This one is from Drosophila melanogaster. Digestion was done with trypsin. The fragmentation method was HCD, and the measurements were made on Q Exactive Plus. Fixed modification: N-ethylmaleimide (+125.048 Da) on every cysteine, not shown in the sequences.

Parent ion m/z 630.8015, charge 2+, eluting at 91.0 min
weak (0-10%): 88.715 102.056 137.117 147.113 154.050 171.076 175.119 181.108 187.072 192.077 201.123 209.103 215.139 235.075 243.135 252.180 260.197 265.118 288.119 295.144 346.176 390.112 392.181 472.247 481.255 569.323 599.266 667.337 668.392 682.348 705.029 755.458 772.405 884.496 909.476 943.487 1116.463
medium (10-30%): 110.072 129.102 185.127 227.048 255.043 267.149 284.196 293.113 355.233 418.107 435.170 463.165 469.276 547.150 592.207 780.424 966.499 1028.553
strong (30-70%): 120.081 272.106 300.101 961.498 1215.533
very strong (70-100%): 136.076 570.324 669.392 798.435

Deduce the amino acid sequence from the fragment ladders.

Precursor at m/z 630.8015 and 2+, hence neutral mass 1259.588 Da.

y ions: C-terminus first, starting mass water plus a proton (19.018):
y1 185.127: +166.109 = R(+10.01)
y2 284.196: +99.069 = V
y3 355.233: +71.037 = A
y4 469.276: +114.043 = N
y5 570.324: +101.048 = T
y6 669.392: +99.068 = V
y7 798.435: +129.043 = E
y8 961.498: +163.063 = Y
Subtracting the last y ion from MH+: 299.10 = a gap (could be A + C(+125.05), in either order)

b series, N-terminal residue first, counted from a proton (1.007):
b2 300.101: +299.094 = a gap (could be A + C(+125.05), in either order)
b3 463.165: +163.064 = Y
b4 592.207: +129.042 = E

That gives <299.094>YEVTNAVR(+10.01); these steps do not settle the rest.

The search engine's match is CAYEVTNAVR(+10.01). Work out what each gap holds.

C(+125.05)A accounts for the 299.094 gap (calc. 299.094).
Peptide mass: 1259.584 Da (calculated).

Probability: 0.99
Fragment annotation: 136.08 [imm Y]; 570.32 [y5]; 798.44 [y7]; 669.39 [y6]; 300.10 [b2]; 961.50 [y8]; 272.11 [a2]; 293.11 [internal YE]; 469.28 [y4]; 780.42 [y7-H2O]; 463.17 [b3]; 592.21 [b4]; 185.13 [y1]; 435.17 [a3]; 355.23 [y3]; 284.20 [y2]; 472.25 [y8-H2O++]; 102.06 [imm E]; 481.26 [y8++]; 943.49 [y8-H2O]; 201.12 [internal VT]; 265.12 [internal YE-CO]; 392.18 [internal YEV]